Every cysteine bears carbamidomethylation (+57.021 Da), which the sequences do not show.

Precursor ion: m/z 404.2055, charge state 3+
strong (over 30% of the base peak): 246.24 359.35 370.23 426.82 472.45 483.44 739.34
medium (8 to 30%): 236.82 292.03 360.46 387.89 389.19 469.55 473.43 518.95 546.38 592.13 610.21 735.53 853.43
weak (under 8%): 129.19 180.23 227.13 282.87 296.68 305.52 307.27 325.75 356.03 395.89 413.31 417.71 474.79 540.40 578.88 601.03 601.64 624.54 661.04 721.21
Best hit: EHEDVELLAR [0.99]
Share of listed intensity explained: 70%
Bond coverage: 5 of 9
Protein: Chorismate synthase (Os03g0254800, A0A8J8YH63)
Taxon: Oryza sativa
Precursor neutral mass: 1209.595 Da
Order not shown by the fragments: E1-V5
Identified fragments: 180.23: y3++, 236.82: y4++, 246.24: y2, 296.68: b5-H2O++, 359.35: y3, 360.46: y3 isotope, 370.23: b6++, 417.71: b7-H2O++, 426.82: b7++, 472.45: y4, 483.44: b8++, 518.95: b9++, 610.21: b5, 739.34: b6

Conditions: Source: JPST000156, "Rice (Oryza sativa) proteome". The biological material was derived from Oryza sativa. Sample conditions: material: undifferentiated cultured cells; extract: tryptic digest; fraction: IEF fraction 1. Cleaved with trypsin. Tandem mass spectra were obtained on LTQ Orbitrap. Expect fragment mass errors of up to 0.5 m/z.